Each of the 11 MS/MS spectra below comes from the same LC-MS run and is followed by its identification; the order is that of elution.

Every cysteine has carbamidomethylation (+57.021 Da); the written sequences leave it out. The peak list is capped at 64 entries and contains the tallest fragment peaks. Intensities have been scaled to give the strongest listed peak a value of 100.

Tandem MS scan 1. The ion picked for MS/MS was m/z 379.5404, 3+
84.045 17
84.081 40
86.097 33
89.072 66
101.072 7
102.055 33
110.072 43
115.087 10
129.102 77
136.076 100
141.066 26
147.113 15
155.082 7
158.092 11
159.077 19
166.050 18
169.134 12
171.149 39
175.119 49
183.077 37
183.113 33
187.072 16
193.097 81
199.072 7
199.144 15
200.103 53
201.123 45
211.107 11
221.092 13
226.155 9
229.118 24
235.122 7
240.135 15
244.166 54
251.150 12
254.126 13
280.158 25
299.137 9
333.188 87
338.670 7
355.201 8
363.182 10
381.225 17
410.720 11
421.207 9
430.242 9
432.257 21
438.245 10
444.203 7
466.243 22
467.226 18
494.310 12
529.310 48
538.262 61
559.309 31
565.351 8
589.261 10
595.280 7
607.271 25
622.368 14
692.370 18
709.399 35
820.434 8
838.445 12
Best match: AQVESGALHPK
Estimated probability: 0.99
Assigned peaks:
84.045 17 imm E-H2O
84.081 40 imm K-NH3
86.097 33 imm L/I
89.072 66 ?
101.072 7 imm Q
102.055 33 imm E
110.072 43 imm H
115.087 10 ?
129.102 77 y1-H2O
136.076 100 ?
141.066 26 ?
147.113 15 y1
155.082 7 ?
158.092 11 ?
159.077 19 ?
166.050 18 ?
169.134 12 ?
171.149 39 ?
175.119 49 ?
183.077 37 b2-NH3
183.113 33 ?
187.072 16 ?
193.097 81 ?
199.072 7 ?
199.144 15 ?
200.103 53 b2
201.123 45 ?
211.107 11 ?
221.092 13 ?
226.155 9 y2-H2O
229.118 24 ?
235.122 7 ?
240.135 15 ?
244.166 54 y2
251.150 12 ?
254.126 13 ?
280.158 25 ?
299.137 9 ?
333.188 87 ?
338.670 7 ?
355.201 8 y7(2+)
363.182 10 ?
381.225 17 y3
410.720 11 y8-H2O(2+)
421.207 9 ?
430.242 9 ?
432.257 21 ?
438.245 10 ?
444.203 7 ?
466.243 22 ?
467.226 18 ?
494.310 12 y4
529.310 48 ?
538.262 61 ?
559.309 31 ?
565.351 8 y5
589.261 10 ?
595.280 7 ?
607.271 25 ?
622.368 14 y6
692.370 18 y7-NH3
709.399 35 y7
820.434 8 y8-H2O
838.445 12 y8
Further peaks fit a co-eluting peptide: ADEKYPVGTR (3+), giving y1 at 175.119; b2 at 187.072; y3 at 333.188; y4 at 432.257; y5 at 529.310; b5 at 607.271

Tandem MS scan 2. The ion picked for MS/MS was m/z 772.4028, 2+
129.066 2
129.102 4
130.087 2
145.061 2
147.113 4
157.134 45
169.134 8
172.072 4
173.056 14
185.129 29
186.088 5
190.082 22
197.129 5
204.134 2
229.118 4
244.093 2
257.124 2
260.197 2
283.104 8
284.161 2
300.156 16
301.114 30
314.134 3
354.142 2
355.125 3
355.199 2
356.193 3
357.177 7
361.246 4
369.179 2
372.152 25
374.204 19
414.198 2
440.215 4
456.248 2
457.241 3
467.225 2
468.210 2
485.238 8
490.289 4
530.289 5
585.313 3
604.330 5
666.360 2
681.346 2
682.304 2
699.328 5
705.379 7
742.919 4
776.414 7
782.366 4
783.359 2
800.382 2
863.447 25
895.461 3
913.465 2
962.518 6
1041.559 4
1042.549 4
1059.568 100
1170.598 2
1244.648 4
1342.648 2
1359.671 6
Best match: AIDGQPVSATNETLK
Estimated probability: 0.99
Assigned peaks:
129.066 2 ?
129.102 4 y1-H2O
130.087 2 y1-NH3
145.061 2 int. DG-CO
147.113 4 y1
157.134 45 a2
169.134 8 int. PV-CO
172.072 4 ?
173.056 14 int. DG
185.129 29 b2
186.088 5 int. GQ
190.082 22 ?
197.129 5 int. PV
204.134 2 ?
229.118 4 int. ID
244.093 2 int. NE
257.124 2 ?
260.197 2 y2
283.104 8 ?
284.161 2 int. PVS
300.156 16 b3
301.114 30 int. DGQ
314.134 3 ?
354.142 2 ?
355.125 3 ?
355.199 2 int. PVSA
356.193 3 ?
357.177 7 b4
361.246 4 y3
369.179 2 ?
372.152 25 ?
374.204 19 ?
414.198 2 int. IDGQ
440.215 4 ?
456.248 2 int. PVSAT
457.241 3 a5
467.225 2 b5-H2O
468.210 2 b5-NH3
485.238 8 b5
490.289 4 y4
530.289 5 y10(2+)
585.313 3 y11-H2O(2+)
604.330 5 y5
666.360 2 ?
681.346 2 ?
682.304 2 ?
699.328 5 ?
705.379 7 y6
742.919 4 ?
776.414 7 y7
782.366 4 ?
783.359 2 ?
800.382 2 ?
863.447 25 y8
895.461 3 ?
913.465 2 ?
962.518 6 y9
1041.559 4 y10-H2O
1042.549 4 y10-NH3
1059.568 100 y10
1170.598 2 y11-NH3
1244.648 4 y12
1342.648 2 y13-NH3
1359.671 6 y13

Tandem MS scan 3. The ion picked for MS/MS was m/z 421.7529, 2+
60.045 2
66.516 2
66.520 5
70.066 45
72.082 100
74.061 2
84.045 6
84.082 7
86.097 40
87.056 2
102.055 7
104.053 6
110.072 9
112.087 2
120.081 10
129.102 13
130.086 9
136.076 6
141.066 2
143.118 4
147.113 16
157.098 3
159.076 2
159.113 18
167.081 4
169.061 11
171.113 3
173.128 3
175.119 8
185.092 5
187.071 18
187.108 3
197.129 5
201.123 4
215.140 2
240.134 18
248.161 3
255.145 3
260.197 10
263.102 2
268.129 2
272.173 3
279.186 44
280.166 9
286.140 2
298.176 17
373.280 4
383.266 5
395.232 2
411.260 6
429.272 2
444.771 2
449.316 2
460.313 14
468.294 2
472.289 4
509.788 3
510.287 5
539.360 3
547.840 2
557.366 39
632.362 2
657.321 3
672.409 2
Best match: EGVPSLLK
Estimated probability: 0.99
Assigned peaks:
60.045 2 imm S
66.516 2 ?
66.520 5 ?
70.066 45 imm P
72.082 100 imm V
74.061 2 ?
84.045 6 imm E-H2O
84.082 7 imm K-NH3
86.097 40 imm L/I
87.056 2 ?
102.055 7 a1
104.053 6 ?
110.072 9 ?
112.087 2 ?
120.081 10 ?
129.102 13 y1-H2O
130.086 9 y1-NH3
136.076 6 ?
141.066 2 ?
143.118 4 ?
147.113 16 y1
157.098 3 int. GV
159.076 2 a2
159.113 18 ?
167.081 4 int. PS-H2O
169.061 11 b2-H2O
171.113 3 ?
173.128 3 int. SL-CO
175.119 8 ?
185.092 5 int. PS
187.071 18 b2
187.108 3 ?
197.129 5 int. VP
201.123 4 int. SL
215.140 2 ?
240.134 18 ?
248.161 3 ?
255.145 3 ?
260.197 10 y2
263.102 2 ?
268.129 2 b3-H2O
272.173 3 ?
279.186 44 y5(2+)
280.166 9 int. PSL-H2O
286.140 2 b3
298.176 17 int. PSL
373.280 4 y3
383.266 5 ?
395.232 2 ?
411.260 6 int. PSLL
429.272 2 ?
444.771 2 ?
449.316 2 ?
460.313 14 y4
468.294 2 ?
472.289 4 ?
509.788 3 ?
510.287 5 ?
539.360 3 y5-H2O
547.840 2 ?
557.366 39 y5
632.362 2 ?
657.321 3 ?
672.409 2 ?

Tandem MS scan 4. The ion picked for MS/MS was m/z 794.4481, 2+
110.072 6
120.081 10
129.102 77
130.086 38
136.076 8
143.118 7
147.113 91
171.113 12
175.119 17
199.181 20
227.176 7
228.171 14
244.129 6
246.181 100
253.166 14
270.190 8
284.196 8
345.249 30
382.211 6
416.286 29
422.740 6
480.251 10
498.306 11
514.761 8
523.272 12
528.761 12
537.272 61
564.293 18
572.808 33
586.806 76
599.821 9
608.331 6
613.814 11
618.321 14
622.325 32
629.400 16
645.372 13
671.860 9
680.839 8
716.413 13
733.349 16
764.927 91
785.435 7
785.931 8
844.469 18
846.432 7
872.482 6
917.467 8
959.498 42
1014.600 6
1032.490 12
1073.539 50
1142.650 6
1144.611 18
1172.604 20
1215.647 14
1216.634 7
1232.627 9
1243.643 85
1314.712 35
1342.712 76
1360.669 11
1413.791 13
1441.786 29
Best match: LREVFAQDNVAVVK
Estimated probability: 0.99
Assigned peaks:
110.072 6 ?
120.081 10 imm F
129.102 77 y1-H2O
130.086 38 y1-NH3
136.076 8 ?
143.118 7 int. VA-CO
147.113 91 y1
171.113 12 int. VA
175.119 17 ?
199.181 20 ?
227.176 7 ?
228.171 14 y2-H2O
244.129 6 ?
246.181 100 y2
253.166 14 b2-NH3
270.190 8 b2
284.196 8 ?
345.249 30 y3
382.211 6 b3-NH3
416.286 29 y4
422.740 6 b7(2+)
480.251 10 b8(2+)
498.306 11 b4
514.761 8 ?
523.272 12 ?
528.761 12 b9-NH3(2+)
537.272 61 b9(2+)
564.293 18 ?
572.808 33 ?
586.806 76 b10(2+)
599.821 9 ?
608.331 6 ?
613.814 11 b11-NH3(2+)
618.321 14 ?
622.325 32 b11(2+)
629.400 16 y6
645.372 13 b5
671.860 9 b12(2+)
680.839 8 ?
716.413 13 b6
733.349 16 ?
764.927 91 ?
785.435 7 prec-H2O(2+)
785.931 8 prec-NH3(2+)
844.469 18 b7
846.432 7 ?
872.482 6 y8
917.467 8 ?
959.498 42 b8
1014.600 6 ?
1032.490 12 ?
1073.539 50 b9
1142.650 6 ?
1144.611 18 a10
1172.604 20 b10
1215.647 14 a11
1216.634 7 ?
1232.627 9 ?
1243.643 85 b11
1314.712 35 a12
1342.712 76 b12
1360.669 11 ?
1413.791 13 a13
1441.786 29 b13

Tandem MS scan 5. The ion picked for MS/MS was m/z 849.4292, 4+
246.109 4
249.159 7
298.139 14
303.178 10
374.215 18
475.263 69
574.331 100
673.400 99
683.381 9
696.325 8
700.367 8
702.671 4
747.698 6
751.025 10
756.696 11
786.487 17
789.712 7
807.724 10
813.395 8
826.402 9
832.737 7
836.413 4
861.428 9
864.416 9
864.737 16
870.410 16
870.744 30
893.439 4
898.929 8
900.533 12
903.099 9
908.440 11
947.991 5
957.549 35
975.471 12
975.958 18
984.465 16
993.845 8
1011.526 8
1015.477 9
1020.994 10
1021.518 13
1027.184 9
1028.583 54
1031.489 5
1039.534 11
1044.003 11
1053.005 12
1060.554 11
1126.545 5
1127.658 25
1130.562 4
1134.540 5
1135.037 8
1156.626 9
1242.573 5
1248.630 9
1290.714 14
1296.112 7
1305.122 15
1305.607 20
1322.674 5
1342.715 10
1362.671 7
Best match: ESVTNMTHTQILEHFAQHYVAGNIVVTAAGR
Estimated probability: 0.90
Assigned peaks:
246.109 4 ?
249.159 7 ?
298.139 14 b3-H2O
303.178 10 y3
374.215 18 y4
475.263 69 y5
574.331 100 y6
673.400 99 y7
683.381 9 ?
696.325 8 ?
700.367 8 ?
702.671 4 ?
747.698 6 ?
751.025 10 ?
756.696 11 b19(3+)
786.487 17 y8
789.712 7 b20(3+)
807.724 10 ?
813.395 8 b21(3+)
826.402 9 ?
832.737 7 ?
836.413 4 ?
861.428 9 ?
864.416 9 ?
864.737 16 ?
870.410 16 b23(3+)
870.744 30 b23(3+) 13C
893.439 4 ?
898.929 8 ?
900.533 12 y9
903.099 9 ?
908.440 11 ?
947.991 5 ?
957.549 35 y10
975.471 12 b17-H2O(2+)
975.958 18 b17-NH3(2+)
984.465 16 b17(2+)
993.845 8 ?
1011.526 8 y19-H2O(2+)
1015.477 9 ?
1020.994 10 ?
1021.518 13 ?
1027.184 9 y28(3+)
1028.583 54 y11
1031.489 5 ?
1039.534 11 ?
1044.003 11 b18-H2O(2+)
1053.005 12 b18(2+)
1060.554 11 ?
1126.545 5 ?
1127.658 25 y12
1130.562 4 ?
1134.540 5 b19(2+)
1135.037 8 b19(2+) 13C
1156.626 9 ?
1242.573 5 b11
1248.630 9 ?
1290.714 14 y13
1296.112 7 b23-H2O(2+)
1305.122 15 b23(2+)
1305.607 20 ?
1322.674 5 ?
1342.715 10 ?
1362.671 7 ?

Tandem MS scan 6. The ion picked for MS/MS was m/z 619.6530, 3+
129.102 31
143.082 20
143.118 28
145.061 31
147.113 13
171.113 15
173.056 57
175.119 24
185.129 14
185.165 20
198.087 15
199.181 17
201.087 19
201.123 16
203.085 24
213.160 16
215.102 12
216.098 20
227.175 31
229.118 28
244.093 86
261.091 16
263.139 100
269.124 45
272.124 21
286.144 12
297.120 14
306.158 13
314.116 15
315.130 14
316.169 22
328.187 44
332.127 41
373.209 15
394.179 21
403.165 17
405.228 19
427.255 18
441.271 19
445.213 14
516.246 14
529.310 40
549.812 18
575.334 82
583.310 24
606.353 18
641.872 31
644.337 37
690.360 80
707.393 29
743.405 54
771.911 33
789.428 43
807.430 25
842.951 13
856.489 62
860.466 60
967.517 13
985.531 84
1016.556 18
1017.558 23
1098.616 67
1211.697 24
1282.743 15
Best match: GDAAEMALLELVDRPEK
Estimated probability: 0.99
Assigned peaks:
129.102 31 y1-H2O
143.082 20 int. AA
143.118 28 ?
145.061 31 a2
147.113 13 y1
171.113 15 ?
173.056 57 b2
175.119 24 ?
185.129 14 int. AL
185.165 20 int. LV-CO
198.087 15 ?
199.181 17 int. LL-CO
201.087 19 int. AE
201.123 16 ?
203.085 24 int. MA
213.160 16 int. LV
215.102 12 int. VD
216.098 20 a3
227.175 31 int. LL
229.118 28 ?
244.093 86 b3
261.091 16 int. EM
263.139 100 ?
269.124 45 ?
272.124 21 int. AAE
286.144 12 ?
297.120 14 b4-H2O
306.158 13 ?
314.116 15 int. AEM-H2O
315.130 14 b4
316.169 22 int. MAL
328.187 44 ?
332.127 41 int. AEM
373.209 15 y3
394.179 21 ?
403.165 17 int. AAEM
405.228 19 ?
427.255 18 int. ALLE
441.271 19 ?
445.213 14 int. EMAL
516.246 14 ?
529.310 40 y4
549.812 18 y9(2+)
575.334 82 ?
583.310 24 ?
606.353 18 y10(2+)
641.872 31 y11(2+)
644.337 37 y5
690.360 80 ?
707.393 29 y12(2+)
743.405 54 y6
771.911 33 y13(2+)
789.428 43 ?
807.430 25 y14(2+)
842.951 13 y15(2+)
856.489 62 y7
860.466 60 ?
967.517 13 y8-H2O
985.531 84 y8
1016.556 18 ?
1017.558 23 ?
1098.616 67 y9
1211.697 24 y10
1282.743 15 y11
Further peaks fit a co-eluting peptide: LDVLVNNAGVAVDGLVMR (3+), giving y1 at 175.119; b2 at 229.118; y2 at 306.158; b3 at 328.187; y3 at 405.228; b4 at 441.271; y5 at 575.334; y6 at 690.360; y7 at 789.428; y8 at 860.466; y10 at 1016.556

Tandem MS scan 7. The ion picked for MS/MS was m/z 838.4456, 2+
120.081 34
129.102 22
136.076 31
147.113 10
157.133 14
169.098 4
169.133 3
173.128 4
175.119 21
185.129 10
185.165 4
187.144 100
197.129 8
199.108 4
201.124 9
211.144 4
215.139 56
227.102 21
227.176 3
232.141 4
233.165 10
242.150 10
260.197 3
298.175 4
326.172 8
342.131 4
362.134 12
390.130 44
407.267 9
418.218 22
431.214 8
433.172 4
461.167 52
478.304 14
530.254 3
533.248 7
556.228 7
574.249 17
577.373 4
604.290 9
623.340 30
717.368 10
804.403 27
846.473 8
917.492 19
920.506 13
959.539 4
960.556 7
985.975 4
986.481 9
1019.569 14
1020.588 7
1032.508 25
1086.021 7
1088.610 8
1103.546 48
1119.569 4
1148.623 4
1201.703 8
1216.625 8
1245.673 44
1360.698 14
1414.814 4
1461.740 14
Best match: TLTDPEVDDLVAFLK
Estimated probability: 0.99
Assigned peaks:
120.081 34 imm F
129.102 22 y1-H2O
136.076 31 ?
147.113 10 y1
157.133 14 ?
169.098 4 ?
169.133 3 ?
173.128 4 ?
175.119 21 ?
185.129 10 ?
185.165 4 ?
187.144 100 a2
197.129 8 b2-H2O
199.108 4 ?
201.124 9 ?
211.144 4 ?
215.139 56 b2
227.102 21 ?
227.176 3 ?
232.141 4 ?
233.165 10 ?
242.150 10 ?
260.197 3 y2
298.175 4 b3-H2O
326.172 8 int. PEV
342.131 4 int. DPE
362.134 12 ?
390.130 44 ?
407.267 9 y3
418.218 22 ?
431.214 8 b4
433.172 4 ?
461.167 52 ?
478.304 14 y4
530.254 3 ?
533.248 7 ?
556.228 7 int. PEVDD
574.249 17 ?
577.373 4 y5
604.290 9 ?
623.340 30 y11(2+)
717.368 10 ?
804.403 27 ?
846.473 8 ?
917.492 19 ?
920.506 13 y8
959.539 4 ?
960.556 7 ?
985.975 4 ?
986.481 9 ?
1019.569 14 y9
1020.588 7 ?
1032.508 25 ?
1086.021 7 ?
1088.610 8 ?
1103.546 48 ?
1119.569 4 ?
1148.623 4 y10
1201.703 8 ?
1216.625 8 ?
1245.673 44 y11
1360.698 14 y12
1414.814 4 ?
1461.740 14 y13

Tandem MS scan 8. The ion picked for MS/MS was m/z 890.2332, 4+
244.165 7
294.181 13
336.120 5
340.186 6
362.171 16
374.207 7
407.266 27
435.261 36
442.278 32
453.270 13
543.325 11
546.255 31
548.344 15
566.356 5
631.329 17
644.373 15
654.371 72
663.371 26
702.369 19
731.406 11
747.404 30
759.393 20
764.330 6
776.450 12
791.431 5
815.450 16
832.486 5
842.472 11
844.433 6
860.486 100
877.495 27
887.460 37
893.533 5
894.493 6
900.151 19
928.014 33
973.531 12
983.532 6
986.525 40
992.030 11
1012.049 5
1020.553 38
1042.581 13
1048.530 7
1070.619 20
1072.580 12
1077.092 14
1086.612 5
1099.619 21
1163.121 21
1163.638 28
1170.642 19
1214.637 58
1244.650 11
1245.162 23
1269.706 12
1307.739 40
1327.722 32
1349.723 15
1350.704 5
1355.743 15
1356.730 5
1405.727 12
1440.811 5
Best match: KQFETLIPLYGDLGQTGEVAKVQNILAHFTAR
Estimated probability: 0.90
Assigned peaks:
244.165 7 ?
294.181 13 ?
336.120 5 int. YGD
340.186 6 ?
362.171 16 ?
374.207 7 b6(2+)
407.266 27 ?
435.261 36 ?
442.278 32 ?
453.270 13 ?
543.325 11 ?
546.255 31 int. PLYGD
548.344 15 ?
566.356 5 ?
631.329 17 y5
644.373 15 ?
654.371 72 ?
663.371 26 ?
702.369 19 y6
731.406 11 ?
747.404 30 b6
759.393 20 ?
764.330 6 ?
776.450 12 ?
791.431 5 ?
815.450 16 y7
832.486 5 ?
842.472 11 b7-H2O
844.433 6 ?
860.486 100 b7
877.495 27 y16(2+)
887.460 37 ?
893.533 5 ?
894.493 6 ?
900.151 19 y25(3+)
928.014 33 y17(2+)
973.531 12 ?
983.532 6 y18-NH3(2+)
986.525 40 ?
992.030 11 y18(2+)
1012.049 5 y19-NH3(2+)
1020.553 38 y19(2+)
1042.581 13 y9
1048.530 7 ?
1070.619 20 b9
1072.580 12 ?
1077.092 14 y20(2+)
1086.612 5 ?
1099.619 21 ?
1163.121 21 y22(2+)
1163.638 28 ?
1170.642 19 y10
1214.637 58 ?
1244.650 11 y23(2+)
1245.162 23 y23(2+) 13C
1269.706 12 y11
1307.739 40 ?
1327.722 32 ?
1349.723 15 y25(2+)
1350.704 5 ?
1355.743 15 ?
1356.730 5 ?
1405.727 12 b12
1440.811 5 ?

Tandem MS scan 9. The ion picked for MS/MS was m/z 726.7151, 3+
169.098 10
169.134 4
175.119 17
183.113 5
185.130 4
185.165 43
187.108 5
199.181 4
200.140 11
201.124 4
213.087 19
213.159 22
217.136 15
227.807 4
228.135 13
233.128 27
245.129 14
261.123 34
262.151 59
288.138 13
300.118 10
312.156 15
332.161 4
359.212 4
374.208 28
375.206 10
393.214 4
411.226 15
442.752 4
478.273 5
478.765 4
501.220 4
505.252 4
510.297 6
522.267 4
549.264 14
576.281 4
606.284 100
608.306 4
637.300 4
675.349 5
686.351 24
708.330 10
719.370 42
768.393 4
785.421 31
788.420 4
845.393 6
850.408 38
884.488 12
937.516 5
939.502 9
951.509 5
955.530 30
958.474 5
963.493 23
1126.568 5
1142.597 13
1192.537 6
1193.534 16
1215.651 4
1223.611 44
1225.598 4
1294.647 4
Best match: QVFPDVVVAPYLMLGATDSR
Estimated probability: 0.98
Assigned peaks:
169.098 10 int. AP
169.134 4 ?
175.119 17 y1
183.113 5 ?
185.130 4 ?
185.165 43 ?
187.108 5 ?
199.181 4 ?
200.140 11 a2
201.124 4 ?
213.087 19 int. PD
213.159 22 ?
217.136 15 int. FP-CO
227.807 4 ?
228.135 13 b2
233.128 27 int. PY-CO
245.129 14 int. FP
261.123 34 int. PY
262.151 59 y2
288.138 13 ?
300.118 10 ?
312.156 15 int. PDV
332.161 4 int. APY
359.212 4 ?
374.208 28 int. PYL
375.206 10 b3
393.214 4 ?
411.226 15 int. PDVV
442.752 4 ?
478.273 5 ?
478.765 4 ?
501.220 4 ?
505.252 4 int. PYLM
510.297 6 int. PDVVV
522.267 4 ?
549.264 14 y5
576.281 4 ?
606.284 100 y6
608.306 4 ?
637.300 4 ?
675.349 5 ?
686.351 24 b6
708.330 10 ?
719.370 42 y7
768.393 4 b7-NH3
785.421 31 b7
788.420 4 ?
845.393 6 ?
850.408 38 y8
884.488 12 b8
937.516 5 b9-H2O
939.502 9 ?
951.509 5 ?
955.530 30 b9
958.474 5 ?
963.493 23 y9
1126.568 5 y10
1142.597 13 ?
1192.537 6 ?
1193.534 16 ?
1215.651 4 b11
1223.611 44 y11
1225.598 4 ?
1294.647 4 y12

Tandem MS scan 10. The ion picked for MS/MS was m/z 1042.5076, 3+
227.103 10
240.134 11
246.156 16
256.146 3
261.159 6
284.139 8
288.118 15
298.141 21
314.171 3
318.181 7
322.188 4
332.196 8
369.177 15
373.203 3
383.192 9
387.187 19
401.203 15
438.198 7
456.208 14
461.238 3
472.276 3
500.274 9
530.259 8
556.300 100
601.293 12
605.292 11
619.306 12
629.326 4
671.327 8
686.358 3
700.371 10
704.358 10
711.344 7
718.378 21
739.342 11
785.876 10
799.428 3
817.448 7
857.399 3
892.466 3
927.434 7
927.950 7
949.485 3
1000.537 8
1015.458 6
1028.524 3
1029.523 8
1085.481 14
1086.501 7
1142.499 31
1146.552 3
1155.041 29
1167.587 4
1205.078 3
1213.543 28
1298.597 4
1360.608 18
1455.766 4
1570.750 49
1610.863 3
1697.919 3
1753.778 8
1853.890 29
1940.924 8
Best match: VSAEIFAVPEAASPWPLFAGPMGEDPHFR
Estimated probability: 0.99
Assigned peaks:
227.103 10 int. PE
240.134 11 b3-H2O
246.156 16 ?
256.146 3 int. PW-CO
261.159 6 int. IF
284.139 8 int. PW
288.118 15 int. SAE
298.141 21 int. PEA
314.171 3 int. AEI
318.181 7 int. FAV
322.188 4 y2
332.196 8 int. IFA
369.177 15 b4-H2O
373.203 3 ?
383.192 9 ?
387.187 19 b4
401.203 15 int. SAEI
438.198 7 ?
456.208 14 int. PEAAS
461.238 3 int. AEIF
472.276 3 a5
500.274 9 b5
530.259 8 ?
556.300 100 y4
601.293 12 ?
605.292 11 ?
619.306 12 ?
629.326 4 b6-H2O
671.327 8 y5
686.358 3 ?
700.371 10 b7-H2O
704.358 10 ?
711.344 7 ?
718.378 21 b7
739.342 11 ?
785.876 10 y14(2+)
799.428 3 b8-H2O
817.448 7 b8
857.399 3 y7
892.466 3 ?
927.434 7 y16(2+)
927.950 7 ?
949.485 3 ?
1000.537 8 ?
1015.458 6 ?
1028.524 3 ?
1029.523 8 ?
1085.481 14 y9
1086.501 7 ?
1142.499 31 y10
1146.552 3 y21-NH3(2+)
1155.041 29 y21(2+)
1167.587 4 b12-H2O
1205.078 3 ?
1213.543 28 y11
1298.597 4 ?
1360.608 18 y12
1455.766 4 ?
1570.750 49 y14
1610.863 3 ?
1697.919 3 ?
1753.778 8 ?
1853.890 29 y16
1940.924 8 y17

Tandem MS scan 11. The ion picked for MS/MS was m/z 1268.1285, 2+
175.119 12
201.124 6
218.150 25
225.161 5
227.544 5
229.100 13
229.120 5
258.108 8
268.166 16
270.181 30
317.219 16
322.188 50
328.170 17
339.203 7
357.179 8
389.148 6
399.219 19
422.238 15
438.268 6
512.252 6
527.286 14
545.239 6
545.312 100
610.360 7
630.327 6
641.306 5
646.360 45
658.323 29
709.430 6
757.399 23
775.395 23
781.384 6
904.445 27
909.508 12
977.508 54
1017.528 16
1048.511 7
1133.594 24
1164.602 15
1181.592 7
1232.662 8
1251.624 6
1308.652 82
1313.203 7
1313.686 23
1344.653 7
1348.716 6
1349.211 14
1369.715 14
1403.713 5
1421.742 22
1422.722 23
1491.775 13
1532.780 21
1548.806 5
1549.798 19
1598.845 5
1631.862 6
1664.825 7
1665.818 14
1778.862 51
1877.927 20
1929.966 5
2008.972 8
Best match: GLVEQMVNDQLGSFLEETPMVAK
Estimated probability: 0.99
Assigned peaks:
175.119 12 ?
201.124 6 y2-NH3
218.150 25 y2
225.161 5 ?
227.544 5 ?
229.100 13 int. PM
229.120 5 int. VE
258.108 8 int. EQ
268.166 16 ?
270.181 30 b3
317.219 16 y3
322.188 50 ?
328.170 17 int. PMV
339.203 7 ?
357.179 8 int. VEQ
389.148 6 int. EQM
399.219 19 b4
422.238 15 ?
438.268 6 ?
512.252 6 ?
527.286 14 b5
545.239 6 ?
545.312 100 y5
610.360 7 ?
630.327 6 a6
641.306 5 ?
646.360 45 y6
658.323 29 b6
709.430 6 ?
757.399 23 b7
775.395 23 y7
781.384 6 ?
904.445 27 y8
909.508 12 ?
977.508 54 ?
1017.528 16 y9
1048.511 7 ?
1133.594 24 ?
1164.602 15 y10
1181.592 7 ?
1232.662 8 ?
1251.624 6 y11
1308.652 82 y12
1313.203 7 ?
1313.686 23 ?
1344.653 7 ?
1348.716 6 ?
1349.211 14 ?
1369.715 14 ?
1403.713 5 y13-H2O
1421.742 22 y13
1422.722 23 ?
1491.775 13 ?
1532.780 21 y14-NH3
1548.806 5 ?
1549.798 19 y14
1598.845 5 ?
1631.862 6 ?
1664.825 7 y15
1665.818 14 y15 13C
1778.862 51 y16
1877.927 20 y17
1929.966 5 ?
2008.972 8 y18

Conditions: The sample originates from Myxococcus xanthus DK 1622. Proteolysis: trypsin. The measurements were made on Q Exactive.